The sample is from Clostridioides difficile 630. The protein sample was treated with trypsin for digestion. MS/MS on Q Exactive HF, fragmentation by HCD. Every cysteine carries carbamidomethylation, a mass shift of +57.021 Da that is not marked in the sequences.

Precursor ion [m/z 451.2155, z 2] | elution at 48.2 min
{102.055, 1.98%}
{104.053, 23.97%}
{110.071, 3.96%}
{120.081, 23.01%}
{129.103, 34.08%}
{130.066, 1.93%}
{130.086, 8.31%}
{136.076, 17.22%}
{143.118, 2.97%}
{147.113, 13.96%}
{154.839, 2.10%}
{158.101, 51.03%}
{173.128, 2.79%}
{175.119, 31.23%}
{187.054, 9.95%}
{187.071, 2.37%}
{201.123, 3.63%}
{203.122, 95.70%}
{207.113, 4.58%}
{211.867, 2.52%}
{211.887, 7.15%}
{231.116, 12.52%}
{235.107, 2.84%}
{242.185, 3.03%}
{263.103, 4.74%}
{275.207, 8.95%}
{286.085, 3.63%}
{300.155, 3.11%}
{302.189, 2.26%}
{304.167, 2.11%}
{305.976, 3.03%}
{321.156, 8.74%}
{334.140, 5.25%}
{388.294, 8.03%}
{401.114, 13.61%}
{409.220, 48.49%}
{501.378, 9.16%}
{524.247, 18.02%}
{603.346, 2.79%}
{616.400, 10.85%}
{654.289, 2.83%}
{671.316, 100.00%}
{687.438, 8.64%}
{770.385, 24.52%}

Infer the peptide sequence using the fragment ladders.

The 2+ precursor at m/z 451.2155 corresponds to a neutral mass of 900.416 Da.

y ladder, starting at 19.018 for water plus a proton, read from the C-terminus:
y1 175.119: +156.101 = R
y3 409.220: +234.101 = a gap (could be A + Y, or F + S, or H + P, in either order)
y4 524.247: +115.027 = D
y5 671.316: +147.069 = F
y6 770.385: +99.069 = V
Intact peptide (MH+) less the final y ion: 131.04 = M

Putting the steps together: MVFD<234.101>R. This is not a full sequence.

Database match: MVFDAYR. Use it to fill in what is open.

234.101: AY, 234.100 by calculation
Whole peptide: calculated 900.416 Da, measured 900.416.

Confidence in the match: 99%
Explained peaks: 104.053 imm(M), 120.081 imm(F), 136.076 imm(Y), 175.119 y(1), 187.071 internal DA, 203.122 a(2), 207.113 internal AY-28, 231.116 b(2), 235.107 internal AY, 263.103 internal FD, 321.156 y(2)-17, 334.140 internal FDA, 409.220 y(3), 524.247 y(4), 654.289 y(5)-17, 671.316 y(5), 770.385 y(6)